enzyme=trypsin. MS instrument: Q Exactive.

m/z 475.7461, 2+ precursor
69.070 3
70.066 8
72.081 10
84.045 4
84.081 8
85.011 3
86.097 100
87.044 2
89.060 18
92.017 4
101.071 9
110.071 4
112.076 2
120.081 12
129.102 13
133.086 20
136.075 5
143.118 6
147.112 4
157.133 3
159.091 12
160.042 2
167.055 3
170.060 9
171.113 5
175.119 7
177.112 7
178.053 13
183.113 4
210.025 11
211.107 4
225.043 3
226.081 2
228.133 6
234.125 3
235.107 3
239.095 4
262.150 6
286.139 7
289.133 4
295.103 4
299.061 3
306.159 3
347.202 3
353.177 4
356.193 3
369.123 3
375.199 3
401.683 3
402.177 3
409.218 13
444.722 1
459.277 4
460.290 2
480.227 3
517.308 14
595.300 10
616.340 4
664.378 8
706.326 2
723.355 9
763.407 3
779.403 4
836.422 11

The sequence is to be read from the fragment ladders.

The precursor sits at m/z 475.7461 with charge 2+, so the neutral mass is 949.478 Da.

From the C-terminus, the y series, with water plus one proton (19.018) as its origin:
y1 175.119: +156.101 = R
y2 262.150: +87.031 = S
y3 409.218: +147.068 = F
y4 595.300: +186.082 = W
y5 723.355: +128.055 = Q
The whole peptide (MH+) lies 227.13 above the last y ion, matching a gap that could be A + R, or L/I + N, or Q + V

With a proton (1.007) as the starting point, the b ladder from the N-terminus reads:
b2 228.133: +227.126 = a gap that could be A + R, or L/I + N, or Q + V
b3 356.193: +128.060 = Q

Combined: <227.126>QWFSR. These steps give only the mass of each gap.

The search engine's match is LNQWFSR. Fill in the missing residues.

Gap 227.126 -> LN (227.127)
Its calculated mass is 949.477 Da, and the precursor gives 949.478.

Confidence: 99%
Ions assigned: 84.045 Imm-Q-17, 86.097 Imm-L/I, 101.071 Imm-Q, 120.081 Imm-F, 159.091 Imm-W, 175.119 y1, 211.107 b2-17, 228.133 b2, 235.107 internal FS, 262.150 y2, 353.177 y5-18(2+), 356.193 b3, 409.218 y3, 595.300 y4, 706.326 y5-17, 723.355 y5